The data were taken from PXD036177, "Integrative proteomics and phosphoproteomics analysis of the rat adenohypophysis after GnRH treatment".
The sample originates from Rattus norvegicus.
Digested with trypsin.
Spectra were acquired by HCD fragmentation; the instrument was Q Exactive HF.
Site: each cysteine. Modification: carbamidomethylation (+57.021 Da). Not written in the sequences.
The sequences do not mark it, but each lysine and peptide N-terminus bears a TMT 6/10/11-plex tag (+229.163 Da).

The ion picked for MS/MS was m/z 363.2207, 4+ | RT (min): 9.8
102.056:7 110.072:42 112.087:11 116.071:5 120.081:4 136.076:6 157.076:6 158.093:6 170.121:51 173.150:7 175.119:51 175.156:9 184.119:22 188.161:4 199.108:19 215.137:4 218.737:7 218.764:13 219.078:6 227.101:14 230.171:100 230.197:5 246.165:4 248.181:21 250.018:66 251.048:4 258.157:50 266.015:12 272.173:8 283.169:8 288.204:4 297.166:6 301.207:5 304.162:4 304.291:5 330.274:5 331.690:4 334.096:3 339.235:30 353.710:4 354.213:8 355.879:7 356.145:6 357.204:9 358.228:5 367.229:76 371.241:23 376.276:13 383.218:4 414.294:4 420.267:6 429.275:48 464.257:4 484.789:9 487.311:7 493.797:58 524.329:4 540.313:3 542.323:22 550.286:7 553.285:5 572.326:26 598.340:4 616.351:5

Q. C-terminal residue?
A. The residue is arginine (R).

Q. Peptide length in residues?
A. Number of residues: 8.

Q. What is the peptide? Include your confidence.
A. {"HPEEKPVR": 0.98}

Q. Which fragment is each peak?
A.
ion	m/z
y_1	175.119
y_3	371.241
y_5 2+	429.275
y_6 2+	493.797
y_7 2+	542.323
b_1	367.229
b_1 2+	184.119
b_3 2+	297.166
b_5 2+	540.313
y_1-NH3	158.093
y_3-NH3	354.213
y_5-H2O 2+	420.267
y_6-H2O 2+	484.789
a_1	339.235
int PE-CO	199.108
int PE	227.101
int PEE	356.145
int EK	487.311
int EEK-H2O	598.340
int EEK	616.351
E immonium	102.056
H immonium	110.072
R-NH3 immonium	112.087
cleaved tag	230.171

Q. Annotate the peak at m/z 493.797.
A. The ion observed at m/z 493.797 is y_6 2+. It represents the last 6 residues (EEKPVR), charge 2+.

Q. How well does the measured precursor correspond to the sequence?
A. m/z (calc) = 363.2199; error = +2.2 ppm.